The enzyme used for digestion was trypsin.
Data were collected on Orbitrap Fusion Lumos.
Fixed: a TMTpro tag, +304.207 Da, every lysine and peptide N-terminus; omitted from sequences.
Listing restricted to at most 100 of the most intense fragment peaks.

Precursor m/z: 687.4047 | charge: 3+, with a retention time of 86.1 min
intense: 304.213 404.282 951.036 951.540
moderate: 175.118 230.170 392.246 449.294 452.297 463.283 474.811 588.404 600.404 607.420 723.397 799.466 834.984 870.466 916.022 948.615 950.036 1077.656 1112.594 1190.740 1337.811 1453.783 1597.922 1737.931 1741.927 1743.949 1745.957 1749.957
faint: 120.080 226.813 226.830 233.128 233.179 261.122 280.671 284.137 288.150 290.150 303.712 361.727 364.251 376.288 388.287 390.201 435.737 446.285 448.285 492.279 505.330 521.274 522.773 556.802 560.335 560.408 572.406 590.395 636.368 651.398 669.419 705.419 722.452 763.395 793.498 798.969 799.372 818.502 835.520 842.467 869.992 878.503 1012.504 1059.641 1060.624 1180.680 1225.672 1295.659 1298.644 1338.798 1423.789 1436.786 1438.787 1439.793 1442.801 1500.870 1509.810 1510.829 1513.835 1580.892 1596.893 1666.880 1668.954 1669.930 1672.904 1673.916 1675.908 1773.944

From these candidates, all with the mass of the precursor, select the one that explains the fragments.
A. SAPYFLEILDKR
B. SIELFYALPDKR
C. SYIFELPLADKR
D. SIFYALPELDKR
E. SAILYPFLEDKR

(A)
Matched b and y fragment ions: 23 for A, 10 for B, 10 for C, 12 for D and 12 for E.

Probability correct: 99%
Fragment annotation:
m/z 120.080: imm(F)
m/z 175.118: y(1)
m/z 233.128: int PY-CO
m/z 261.122: int PY
m/z 304.213: y(2)(2+)
m/z 361.727: y(3)(2+)
m/z 364.251: a(1)
m/z 390.201: int FLE
m/z 392.246: b(1)
m/z 463.283: b(2)
m/z 474.811: y(5)(2+)
m/z 521.274: int PYFL
m/z 560.335: b(3)
m/z 590.395: y(2)-NH3
m/z 607.420: y(2)
m/z 705.419: y(3)-NH3
m/z 722.452: y(3)
m/z 723.397: b(4)
m/z 799.466: y(10)(2+)
m/z 818.502: y(4)-NH3
m/z 834.984: y(11)(2+)
m/z 842.467: a(5)
m/z 870.466: b(5)
m/z 948.615: y(5)
m/z 1059.641: y(6)-H2O
m/z 1060.624: y(6)-NH3
m/z 1077.656: y(6)
m/z 1112.594: b(7)
m/z 1190.740: y(7)
m/z 1225.672: b(8)
m/z 1337.811: y(8)
m/z 1453.783: b(10)
m/z 1500.870: y(9)
m/z 1580.892: y(10)-NH3
m/z 1597.922: y(10)
m/z 1668.954: y(11)